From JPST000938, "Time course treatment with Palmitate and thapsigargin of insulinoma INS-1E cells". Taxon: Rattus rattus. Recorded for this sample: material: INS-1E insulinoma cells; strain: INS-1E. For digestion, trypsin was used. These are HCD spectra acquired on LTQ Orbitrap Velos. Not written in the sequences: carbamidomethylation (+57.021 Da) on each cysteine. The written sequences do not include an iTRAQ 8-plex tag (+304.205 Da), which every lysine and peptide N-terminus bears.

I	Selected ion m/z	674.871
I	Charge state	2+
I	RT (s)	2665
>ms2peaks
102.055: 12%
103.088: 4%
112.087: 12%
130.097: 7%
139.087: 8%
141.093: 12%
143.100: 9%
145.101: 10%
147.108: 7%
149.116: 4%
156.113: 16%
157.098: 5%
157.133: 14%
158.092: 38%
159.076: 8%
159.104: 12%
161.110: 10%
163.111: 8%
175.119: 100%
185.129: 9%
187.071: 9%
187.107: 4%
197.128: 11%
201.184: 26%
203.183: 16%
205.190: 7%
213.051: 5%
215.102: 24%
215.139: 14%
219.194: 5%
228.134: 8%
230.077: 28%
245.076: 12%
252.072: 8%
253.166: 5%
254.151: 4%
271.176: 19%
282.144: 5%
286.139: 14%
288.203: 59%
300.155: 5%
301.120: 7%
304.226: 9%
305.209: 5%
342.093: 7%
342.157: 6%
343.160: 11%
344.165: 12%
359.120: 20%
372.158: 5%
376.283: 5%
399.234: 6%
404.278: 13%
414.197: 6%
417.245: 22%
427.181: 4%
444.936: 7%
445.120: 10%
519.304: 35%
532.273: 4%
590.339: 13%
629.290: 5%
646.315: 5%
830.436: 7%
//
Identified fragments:
102.055 Imm-E
112.087 Imm-R-NH3
157.133 AL-CO internal
158.092 y1-NH3
159.076 DA-CO internal
175.119 y1
185.129 AL internal
187.071 DA internal
228.134 LN internal
230.077 ND internal
245.076 DE internal
271.176 y2-NH3
288.203 y2
300.155 DAL internal
305.209 cleaved tag
343.160 LND internal
359.120 NDE internal
376.283 a1
399.234 y3-H2O
404.278 b1
414.197 DALN internal
417.245 y3
519.304 b2
532.273 y4
590.339 b3
629.290 y5-NH3
646.315 y5
830.436 y7
ID: VDALNDEIR, 99%
Modified residues: only the fixed ones
Formula: C50[13C]7H97N16[15N]O20
Calculated mass: 1347.7301 Da
Share of listed intensity explained: 60%
Neutral mass: 1347.727 Da